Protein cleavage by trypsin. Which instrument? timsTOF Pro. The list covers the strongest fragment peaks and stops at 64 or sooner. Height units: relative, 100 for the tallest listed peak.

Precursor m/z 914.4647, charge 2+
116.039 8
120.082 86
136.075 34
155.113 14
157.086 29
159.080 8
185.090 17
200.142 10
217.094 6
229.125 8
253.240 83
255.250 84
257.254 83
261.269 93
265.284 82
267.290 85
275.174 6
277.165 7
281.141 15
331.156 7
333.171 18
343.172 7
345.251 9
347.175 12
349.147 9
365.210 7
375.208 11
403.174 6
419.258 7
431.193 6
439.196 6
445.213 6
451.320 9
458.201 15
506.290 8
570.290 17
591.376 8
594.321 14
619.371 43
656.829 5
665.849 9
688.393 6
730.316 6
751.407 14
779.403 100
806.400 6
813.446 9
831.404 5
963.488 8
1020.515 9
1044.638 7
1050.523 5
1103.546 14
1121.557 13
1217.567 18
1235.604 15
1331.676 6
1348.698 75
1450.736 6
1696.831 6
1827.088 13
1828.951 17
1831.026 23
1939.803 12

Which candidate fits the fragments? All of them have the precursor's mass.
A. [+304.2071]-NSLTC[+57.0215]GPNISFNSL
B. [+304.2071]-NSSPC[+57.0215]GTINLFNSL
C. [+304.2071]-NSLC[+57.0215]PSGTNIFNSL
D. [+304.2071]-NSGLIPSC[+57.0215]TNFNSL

Option C, [+304.2071]-NSLC[+57.0215]PSGTNIFNSL.

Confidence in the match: confident, 99%
Peaks accounted for: b1 419.258, b2 506.290, b3 619.371, b4 779.403, b6 963.488, b7 1020.515, b8 1121.557, b9 1235.604, b10 1348.698, b13 1696.831, b8-18 1103.546, b10-17 1331.676, a3 591.376, a4 751.407, internal PSGTNI 570.290, imm F 120.082